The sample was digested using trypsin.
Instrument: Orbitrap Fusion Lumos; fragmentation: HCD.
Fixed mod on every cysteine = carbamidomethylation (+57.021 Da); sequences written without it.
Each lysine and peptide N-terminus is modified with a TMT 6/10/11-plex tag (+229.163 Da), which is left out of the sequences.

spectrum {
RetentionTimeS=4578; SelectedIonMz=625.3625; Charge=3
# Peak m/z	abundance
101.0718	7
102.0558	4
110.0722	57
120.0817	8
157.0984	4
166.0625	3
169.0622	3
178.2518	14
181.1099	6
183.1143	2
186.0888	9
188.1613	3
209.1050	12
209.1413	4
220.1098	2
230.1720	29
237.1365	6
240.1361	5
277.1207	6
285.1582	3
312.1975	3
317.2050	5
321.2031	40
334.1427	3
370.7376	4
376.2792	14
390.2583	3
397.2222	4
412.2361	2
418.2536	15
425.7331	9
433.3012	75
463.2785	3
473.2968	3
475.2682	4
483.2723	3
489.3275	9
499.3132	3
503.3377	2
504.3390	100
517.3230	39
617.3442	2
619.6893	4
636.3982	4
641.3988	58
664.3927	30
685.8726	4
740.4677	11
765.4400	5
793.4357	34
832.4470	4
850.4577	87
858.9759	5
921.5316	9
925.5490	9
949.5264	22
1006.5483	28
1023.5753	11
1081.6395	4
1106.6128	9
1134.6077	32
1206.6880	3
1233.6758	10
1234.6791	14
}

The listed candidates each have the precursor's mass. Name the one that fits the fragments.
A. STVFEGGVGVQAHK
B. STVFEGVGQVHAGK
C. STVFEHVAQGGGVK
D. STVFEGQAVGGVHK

Candidate B: STVFEGVGQVHAGK.

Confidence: 99%
Marked peaks: 376.2792 = y1 | 433.3012 = y2 | 504.3390 = y3 | 641.3988 = y4 | 321.2031 = y4++ | 740.4677 = y5 | 370.7376 = y5++ | 925.5490 = y7 | 463.2785 = y7++ | 1081.6395 = y9 | 317.2050 = b1 | 418.2536 = b2 | 517.3230 = b3 | 664.3927 = b4 | 793.4357 = b5 | 850.4577 = b6 | 949.5264 = b7 | 1006.5483 = b8 | 1134.6077 = b9 | 1233.6758 = b10 | 685.8726 = b11++ | 499.3132 = b3-H2O | 832.4470 = b6-H2O | 390.2583 = a2 | 489.3275 = a3 | 636.3982 = a4 | 765.4400 = a5 | 921.5316 = a7 | 1106.6128 = a9 | 619.6893 = precursor-NH3+++ | 157.0984 = internal GV | 181.1099 = internal HA-CO | 186.0888 = internal GQ | 209.1050 = internal HA | 209.1413 = internal VH-CO | 237.1365 = internal VH | 277.1207 = internal FE | 285.1582 = internal VGQ | 334.1427 = internal FEG | 101.0718 = Imm-Q | 102.0558 = Imm-E | 110.0722 = Imm-H | 120.0817 = Imm-F | 230.1720 = tag ion | 1234.6791 = b10 M+1